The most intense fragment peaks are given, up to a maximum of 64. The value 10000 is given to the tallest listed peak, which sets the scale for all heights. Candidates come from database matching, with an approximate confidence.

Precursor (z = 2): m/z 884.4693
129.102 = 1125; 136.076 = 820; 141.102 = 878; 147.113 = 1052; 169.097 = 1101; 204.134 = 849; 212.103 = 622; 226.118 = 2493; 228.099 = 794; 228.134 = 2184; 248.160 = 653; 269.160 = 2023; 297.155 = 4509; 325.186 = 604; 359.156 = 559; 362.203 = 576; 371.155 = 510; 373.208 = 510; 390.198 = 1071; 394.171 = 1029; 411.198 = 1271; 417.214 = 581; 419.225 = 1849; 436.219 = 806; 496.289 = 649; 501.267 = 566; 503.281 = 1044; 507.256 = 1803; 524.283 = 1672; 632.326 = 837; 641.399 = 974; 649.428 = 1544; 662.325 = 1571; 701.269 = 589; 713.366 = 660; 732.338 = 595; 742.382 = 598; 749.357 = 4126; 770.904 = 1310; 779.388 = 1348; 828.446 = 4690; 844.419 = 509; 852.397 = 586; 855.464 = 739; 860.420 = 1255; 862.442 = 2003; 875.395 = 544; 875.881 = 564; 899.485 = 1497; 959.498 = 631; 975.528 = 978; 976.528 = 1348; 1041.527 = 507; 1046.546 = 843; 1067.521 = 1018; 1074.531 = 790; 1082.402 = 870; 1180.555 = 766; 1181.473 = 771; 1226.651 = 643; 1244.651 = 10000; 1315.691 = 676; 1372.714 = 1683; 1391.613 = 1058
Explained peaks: 147.113 y1; 204.134 y2; 390.198 y4; 503.281 y5; 632.326 y6; 828.446 y8; 899.485 y9; 1046.546 y10; 1244.651 y12; 1315.691 y13; 1372.714 y14; 770.904 y16++; 228.134 b2; 325.186 b3; 524.283 b6; 129.102 y1-H2O; 1226.651 y12-H2O; 713.366 y15-H2O++; 436.219 b5-NH3; 507.256 b6-NH3; 496.289 a6; 141.102 int. PA-CO; 169.097 int. PA; 212.103 int. NP; 226.118 int. PAG; 297.155 int. PAGA; 417.214 int. APTF
Matches:
#1 INPAGAPTFAPVEIGEGK (confidence 99%)
Chemical formula: C80H126N20O25 | Cleavages seen: 13 of 17 | From protein: Trigger factor (tig, Q9KQS5) | Position in protein: 84-101 | Species: Vibrio cholerae | Neutral mass: 1766.924 Da | Residues whose order the peaks leave open: I1-N2, P7-T8, P11-V12, G15-E16

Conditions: The sample under study is from Vibrio cholerae O1 biovar El Tor str. N16961. The sample: material: cell lysate immunoprecipitate; genotype: wild type with empty vector control; treatment: anti-FLAG pull-down; medium: LB; time: mid-log phase. Digest: trypsin. Spectra were acquired by HCD fragmentation; the instrument was Q Exactive Plus.